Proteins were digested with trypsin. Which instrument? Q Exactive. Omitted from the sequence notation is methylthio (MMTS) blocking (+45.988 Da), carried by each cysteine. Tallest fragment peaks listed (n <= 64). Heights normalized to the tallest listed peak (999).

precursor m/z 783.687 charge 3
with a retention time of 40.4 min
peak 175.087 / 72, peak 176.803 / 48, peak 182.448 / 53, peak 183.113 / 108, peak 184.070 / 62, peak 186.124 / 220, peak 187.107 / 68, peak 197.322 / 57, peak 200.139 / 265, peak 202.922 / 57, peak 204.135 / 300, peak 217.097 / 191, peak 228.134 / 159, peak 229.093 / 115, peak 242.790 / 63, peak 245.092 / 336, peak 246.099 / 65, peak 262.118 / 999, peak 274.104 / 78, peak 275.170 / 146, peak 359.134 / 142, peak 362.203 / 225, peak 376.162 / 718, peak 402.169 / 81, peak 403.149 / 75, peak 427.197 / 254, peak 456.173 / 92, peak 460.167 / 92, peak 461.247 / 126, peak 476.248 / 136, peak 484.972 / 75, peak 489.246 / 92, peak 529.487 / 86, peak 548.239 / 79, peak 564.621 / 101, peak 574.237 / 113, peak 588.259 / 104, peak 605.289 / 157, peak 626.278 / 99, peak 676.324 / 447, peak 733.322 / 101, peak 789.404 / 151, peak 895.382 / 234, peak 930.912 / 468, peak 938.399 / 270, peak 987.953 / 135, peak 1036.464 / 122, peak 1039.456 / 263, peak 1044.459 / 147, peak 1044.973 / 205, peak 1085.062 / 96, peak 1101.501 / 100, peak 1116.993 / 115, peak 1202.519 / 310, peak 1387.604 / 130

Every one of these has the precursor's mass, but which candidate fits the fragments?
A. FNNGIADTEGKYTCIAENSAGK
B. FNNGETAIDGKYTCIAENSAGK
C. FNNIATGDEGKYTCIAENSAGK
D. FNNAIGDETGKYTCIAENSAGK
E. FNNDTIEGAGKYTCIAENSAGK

C, FNNIATGDEGKYTCIAENSAGK.

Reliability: confident, 99%
What each peak is: 186.124 y2-H2O; 187.107 y2-NH3; 200.139 internal NI-CO; 204.135 y2; 228.134 internal NI; 229.093 internal NN; 245.092 b2-NH3; 262.118 b2; 274.104 internal TGD; 275.170 y3; 359.134 b3-NH3; 362.203 y4; 376.162 b3; 403.149 internal TGDE; 461.247 a4; 476.248 y5; 489.246 b4; 588.259 y6-NH3; 605.289 y6; 676.324 y7; 789.404 y8; 895.382 y17++; 930.912 y18++; 938.399 y9; 1039.456 y10; 1044.459 y20++; 1101.501 y21++; 1202.519 y11